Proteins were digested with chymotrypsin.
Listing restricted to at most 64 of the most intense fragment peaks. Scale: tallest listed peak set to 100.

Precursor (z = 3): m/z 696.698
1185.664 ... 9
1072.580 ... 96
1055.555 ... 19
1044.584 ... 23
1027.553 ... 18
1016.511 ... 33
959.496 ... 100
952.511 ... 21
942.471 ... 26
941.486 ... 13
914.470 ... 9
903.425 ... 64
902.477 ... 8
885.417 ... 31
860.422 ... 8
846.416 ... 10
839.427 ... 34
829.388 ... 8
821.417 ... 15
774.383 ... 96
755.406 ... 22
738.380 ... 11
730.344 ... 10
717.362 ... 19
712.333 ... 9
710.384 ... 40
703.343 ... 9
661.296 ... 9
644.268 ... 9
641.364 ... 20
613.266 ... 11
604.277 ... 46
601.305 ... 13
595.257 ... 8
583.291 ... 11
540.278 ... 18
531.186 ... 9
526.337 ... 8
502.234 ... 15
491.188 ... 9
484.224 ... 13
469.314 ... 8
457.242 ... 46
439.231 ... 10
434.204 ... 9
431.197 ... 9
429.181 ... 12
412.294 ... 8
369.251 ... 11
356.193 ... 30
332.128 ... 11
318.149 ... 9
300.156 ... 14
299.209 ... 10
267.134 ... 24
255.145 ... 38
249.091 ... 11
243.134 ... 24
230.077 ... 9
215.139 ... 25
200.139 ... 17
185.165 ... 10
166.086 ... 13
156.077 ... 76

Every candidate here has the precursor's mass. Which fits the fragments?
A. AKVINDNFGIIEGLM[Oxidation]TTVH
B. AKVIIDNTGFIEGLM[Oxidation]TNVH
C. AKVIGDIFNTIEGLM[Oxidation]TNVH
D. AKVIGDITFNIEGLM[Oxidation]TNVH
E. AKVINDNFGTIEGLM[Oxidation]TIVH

Answer: A
The b and y ion matches total 19 for A, 6 for B, 7 for C, 7 for D and 10 for E.

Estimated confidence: 99%
What each peak is:
959.50  b9
774.38  y7
1072.58  b10
156.08  y1
903.43  y8
457.24  y4
604.28  y5
710.38  y7-CH4SO
255.15  y2
839.43  y8-CH4SO
1016.51  y9
885.42  y8-H2O
356.19  y3
942.47  b9-NH3
215.14  int(IE-CO)
243.13  int(IE)
1044.58  a10
755.41  b7
952.51  y9-CH4SO
641.36  b6
1055.56  b10-NH3
717.36  y6
540.28  y5-CH4SO
200.14  b2
300.16  int(IEG)
941.49  b9-H2O
249.09  int(M[Oxidation]T)
738.38  b7-NH3
439.23  y4-H2O
299.21  b3
1185.66  b11
230.08  int(ND)
318.15  int(GLM[Oxidation])
491.19  int(NDNF)
412.29  b4
902.48  b8
526.34  b5